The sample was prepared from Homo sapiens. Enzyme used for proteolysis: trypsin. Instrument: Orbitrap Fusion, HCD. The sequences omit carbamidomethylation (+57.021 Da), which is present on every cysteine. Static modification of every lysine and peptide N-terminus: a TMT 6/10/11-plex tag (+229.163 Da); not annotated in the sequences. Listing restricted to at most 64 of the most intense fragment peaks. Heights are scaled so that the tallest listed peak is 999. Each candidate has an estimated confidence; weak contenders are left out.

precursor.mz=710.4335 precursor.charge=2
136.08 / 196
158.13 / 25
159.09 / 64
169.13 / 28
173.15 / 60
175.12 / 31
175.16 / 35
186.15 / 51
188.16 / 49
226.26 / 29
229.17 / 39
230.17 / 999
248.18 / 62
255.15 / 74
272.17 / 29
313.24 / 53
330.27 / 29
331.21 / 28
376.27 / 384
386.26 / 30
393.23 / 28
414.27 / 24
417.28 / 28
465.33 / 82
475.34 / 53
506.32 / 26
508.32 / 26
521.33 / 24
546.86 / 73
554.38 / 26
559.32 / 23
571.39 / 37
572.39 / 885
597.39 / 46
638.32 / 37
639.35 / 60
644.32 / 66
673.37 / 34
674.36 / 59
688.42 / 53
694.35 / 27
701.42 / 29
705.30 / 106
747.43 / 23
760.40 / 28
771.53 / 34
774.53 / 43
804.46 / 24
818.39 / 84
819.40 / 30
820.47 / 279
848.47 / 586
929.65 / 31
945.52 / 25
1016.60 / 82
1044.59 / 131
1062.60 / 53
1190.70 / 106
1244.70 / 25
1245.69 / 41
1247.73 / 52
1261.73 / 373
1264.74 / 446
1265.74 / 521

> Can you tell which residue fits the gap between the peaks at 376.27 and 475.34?
A residue mass of 99.07, that of valine (V), matches the observed gap of 99.07.

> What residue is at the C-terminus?
Lysine, written K.

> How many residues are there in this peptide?
Length: 9 residues.

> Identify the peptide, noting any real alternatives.
TM[+15.9949]VLGTPVK (probable)

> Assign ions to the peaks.
tag ion at 230.17, b1 at 331.21, y1 at 376.27, y2 at 475.34, y3-H2O at 554.38, y3 at 572.39, prec-H2O²⁺ at 701.42, b5 at 747.43, a6 at 820.47, b6 at 848.47, b7 at 945.52, a8 at 1016.60, b8 at 1044.59

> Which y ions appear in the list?
y1, y2 and y3.